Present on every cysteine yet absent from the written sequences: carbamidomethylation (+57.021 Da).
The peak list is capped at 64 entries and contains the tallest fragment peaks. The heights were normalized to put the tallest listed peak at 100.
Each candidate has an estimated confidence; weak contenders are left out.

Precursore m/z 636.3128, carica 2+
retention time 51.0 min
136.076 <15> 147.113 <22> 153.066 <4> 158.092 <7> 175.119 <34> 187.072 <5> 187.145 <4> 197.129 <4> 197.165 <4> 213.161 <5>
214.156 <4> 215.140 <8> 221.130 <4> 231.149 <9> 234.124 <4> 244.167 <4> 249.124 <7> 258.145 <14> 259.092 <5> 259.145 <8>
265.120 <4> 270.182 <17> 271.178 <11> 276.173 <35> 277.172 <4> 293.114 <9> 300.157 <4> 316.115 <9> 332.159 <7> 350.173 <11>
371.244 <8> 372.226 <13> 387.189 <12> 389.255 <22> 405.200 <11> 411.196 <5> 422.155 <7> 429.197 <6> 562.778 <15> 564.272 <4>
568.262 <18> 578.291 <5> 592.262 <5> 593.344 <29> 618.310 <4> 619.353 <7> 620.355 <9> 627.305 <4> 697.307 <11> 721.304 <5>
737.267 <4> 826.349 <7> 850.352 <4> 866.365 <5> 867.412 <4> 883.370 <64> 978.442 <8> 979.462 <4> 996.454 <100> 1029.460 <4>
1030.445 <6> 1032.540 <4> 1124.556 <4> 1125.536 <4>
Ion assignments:
| m/z | ion |
|---|---|
| 147.11 | y1 +K |
| 405.20 | y3 +EE |
| 568.26 | y4 +Y |
| 697.31 | y5 +E |
| 826.35 | y6 +E |
| 883.37 | y7 +G |
| 1124.56 | y9 +KL |
| 562.78 | y9²⁺ |
| 276.17 | b2 +FK |
| 389.26 | b3 +L |
| 996.45 | b8 |
| 258.15 | y2-H2O |
| 387.19 | y3-H2O |
| 259.15 | b2-NH3 |
| 371.24 | b3-H2O |
| 372.23 | b3-NH3 |
| 627.31 | prec-H2O²⁺ |
| 187.07 | internal-GE |
| 259.09 | internal-EE |
| 265.12 | internal-EY-CO |
| 293.11 | internal-EY |
| 300.16 | internal-LGE |
| 316.12 | internal-GEE |
| 422.16 | internal-EEY |
| 429.20 | internal-LGEE |
| 136.08 | Y immonium |
Proposed peptide: FKLGEEYEEK (confidence 99%)
Mods: none; Molecular formula: C58H86N12O20; Calculated monoisotopic mass: 1270.6081 Da; Precursor mass error: +2.3 ppm; Explained intensity: 61%; Bonds covered: 9 of 9; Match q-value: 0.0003; Protein match: Lipocalin/cytosolic fatty-acid binding domain-containing protein (A0A8R1WQ37); Protein positions: 64-73; Order not fixed by the main ion series: none

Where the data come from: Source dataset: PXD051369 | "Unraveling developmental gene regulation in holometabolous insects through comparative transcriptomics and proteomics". Sample source (organism): Bombyx mori. Recorded for this sample: material: whole animal; time: egg, freshly laid (white); stage: egg. Proteins were subjected to digestion with trypsin. The mass spectrometer used was Orbitrap Exploris 480, with HCD as the fragmentation method.